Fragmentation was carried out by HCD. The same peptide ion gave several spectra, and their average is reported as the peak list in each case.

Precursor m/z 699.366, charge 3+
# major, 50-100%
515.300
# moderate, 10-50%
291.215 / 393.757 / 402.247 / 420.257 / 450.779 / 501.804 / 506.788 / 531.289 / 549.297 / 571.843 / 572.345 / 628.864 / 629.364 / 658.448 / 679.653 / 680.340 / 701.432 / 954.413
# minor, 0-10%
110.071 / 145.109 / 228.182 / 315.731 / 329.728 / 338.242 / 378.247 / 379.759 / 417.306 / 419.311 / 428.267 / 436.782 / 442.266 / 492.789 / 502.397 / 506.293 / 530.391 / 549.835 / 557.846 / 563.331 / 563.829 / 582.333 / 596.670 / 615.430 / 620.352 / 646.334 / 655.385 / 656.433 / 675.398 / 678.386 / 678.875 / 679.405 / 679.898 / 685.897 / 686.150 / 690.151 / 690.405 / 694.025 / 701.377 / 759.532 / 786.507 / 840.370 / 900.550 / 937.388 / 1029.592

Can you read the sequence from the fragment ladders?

The precursor is at m/z 699.366, its charge is 3+, and its neutral mass is 2095.076 Da.

y series read C-terminus first; origin at water plus a proton (19.018):
y1 291.215: +272.197 = K(+144.10)
y2 420.257: +129.042 = E
y3 549.297: +129.040 = E
y4 680.340: +131.043 = M
y 840.370: +160.030 = maybe C + G; order not shown
y 954.413: +114.043 = N
The last y ion falls 1141.67 short of MH+, which corresponds to an unresolved gap

Series: b; read from: N-terminus; start: a proton (1.007):
b1 417.306: +416.299 = K(+144.10) with the terminal +144.10
b2 530.391: +113.085 = L/I
b3 658.448: +128.057 = Q
b4 786.507: +128.059 = Q
b5 900.550: +114.043 = N
b6 1029.592: +129.042 = E

Joining the ladders at b 1029.592 and y 954.413: 113.09 = L/I

These singly charged ions give only part of the sequence: (itraq4)-K(itraq4)LQQNELN<160.030>MEEK(itraq4). L = Leu or Ile.

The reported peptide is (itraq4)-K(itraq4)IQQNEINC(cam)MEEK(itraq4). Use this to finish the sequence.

C(cam) weighs 160.031, for the gap of 160.030.
The whole peptide comes to 2095.077 Da, against 2095.076 measured.

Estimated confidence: 99%
Ion assignments: b6++ (515.300), b5++ (450.779), y1 (291.215), y3 (549.297), y4 (680.340), y2-H2O (402.247), y6 (954.413), y2 (420.257), y3-H2O (531.289), b8++ isotope (629.364), b7++ isotope (572.345), b7++ (571.843), b3 (658.448), b4++ (393.757), b8++ (628.864), b6-NH3++ (506.788), b3++ (329.728), y5 (840.370), b5-NH3++ (442.266), cleaved tag (145.109), b2 (530.391), b4 (786.507), b8-NH3++ (620.352), b6 (1029.592), b5 (900.550), b1 (417.306), b6-H2O++ (506.293), b7-NH3++ isotope (563.829), y6-NH3 (937.388), a2 (502.397), b7-NH3++ (563.331)